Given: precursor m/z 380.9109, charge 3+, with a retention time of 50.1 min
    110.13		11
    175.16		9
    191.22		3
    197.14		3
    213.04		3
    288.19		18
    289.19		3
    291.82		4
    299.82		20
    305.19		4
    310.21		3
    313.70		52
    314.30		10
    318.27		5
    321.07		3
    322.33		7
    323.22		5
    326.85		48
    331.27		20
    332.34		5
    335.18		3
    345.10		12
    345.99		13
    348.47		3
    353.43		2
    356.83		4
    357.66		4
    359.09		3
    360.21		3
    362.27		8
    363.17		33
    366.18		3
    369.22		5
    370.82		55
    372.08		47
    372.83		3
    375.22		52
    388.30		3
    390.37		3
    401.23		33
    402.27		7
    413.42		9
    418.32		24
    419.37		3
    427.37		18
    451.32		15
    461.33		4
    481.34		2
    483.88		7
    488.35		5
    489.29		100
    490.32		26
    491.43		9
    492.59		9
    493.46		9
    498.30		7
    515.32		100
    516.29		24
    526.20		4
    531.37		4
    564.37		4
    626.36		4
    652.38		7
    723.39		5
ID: (+304.21)-ALHNLLR
Confidence: 95%
Chemical formula: C45[13C]7H90N14[15N]2O12
Cleavages seen: 5 of 6
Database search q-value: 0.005
Protein: G-protein coupled receptor 4 (Gpr4, Q4KLH9)
Observed mass: 1139.711 Da
Order taken from the database: A1-L2
Peaks accounted for:
515.32: y4
489.29: b2
370.82: b4^2+
375.22: precursor-H2O^3+
313.70: b3^2+
326.85: y5^2+
401.23: y3
490.32: b2 isotope
516.29: y4 isotope
418.32: b5-H2O^2+
427.37: b5^2+
288.19: y2
110.13: imm. H
175.16: y1
483.88: b6^2+
402.27: y3 isotope
652.38: y5
461.33: a2
626.36: b3

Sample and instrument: This sample is of Rattus norvegicus origin. Tissue lysed, trypsin digested, TMTpro 16-plex labelled and pooled; high pH reversed-phase fractionation (20 fractions) or TiO2/FeNTA phosphopeptide enrichment; nano-LC Orbitrap Fusion Lumos, SPS-MS3. Recorded for this sample: strain: Sprague Dawley; material: supraoptic nucleus (neuronal cell bodies); group: treatments mixed within TMT plex: control and 48 h water deprivation; fraction: 12. Enzymatic digestion was performed using trypsin. Instrument: Orbitrap Fusion Lumos (fragmentation by CID). MS2 resolution: low (0.5 m/z tolerance).